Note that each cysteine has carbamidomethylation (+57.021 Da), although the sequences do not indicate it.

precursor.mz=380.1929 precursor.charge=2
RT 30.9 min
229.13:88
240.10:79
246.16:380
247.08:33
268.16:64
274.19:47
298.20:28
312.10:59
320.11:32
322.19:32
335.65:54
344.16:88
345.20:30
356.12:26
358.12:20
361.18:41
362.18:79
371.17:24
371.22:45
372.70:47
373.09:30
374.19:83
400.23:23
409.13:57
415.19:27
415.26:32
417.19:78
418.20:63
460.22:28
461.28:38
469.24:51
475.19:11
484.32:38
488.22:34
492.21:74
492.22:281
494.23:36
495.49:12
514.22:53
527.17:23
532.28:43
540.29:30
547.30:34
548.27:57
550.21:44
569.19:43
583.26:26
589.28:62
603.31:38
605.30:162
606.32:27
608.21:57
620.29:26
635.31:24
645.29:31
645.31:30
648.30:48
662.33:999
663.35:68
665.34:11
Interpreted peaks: y2 (246.16) | y3 (361.18) | y4 (492.22) | y5 (605.30) | y6 (662.33) | b3 (268.16) | y2-NH3 (229.13) | y3-NH3 (344.16) | y4-NH3 (475.19) | y6-NH3 (645.31)
Interpretation: PGLMDAR
Probability correct: 99%
Modified residues: none | Chemical formula: C31H54N10O10S | Mass error: -4.3 ppm | Matched intensity: 51% | Bond coverage: 5 of 6 | Species: Caulobacter vibrioides | Cleavage: one end was not made by the enzyme | Order taken from the database: A6-R7

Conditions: Material from Caulobacter vibrioides NA1000 was analysed. Experimental condition: strain: NA1000; material: whole cells. Enzyme used for proteolysis: trypsin. Note that the instrument was timsTOF Pro.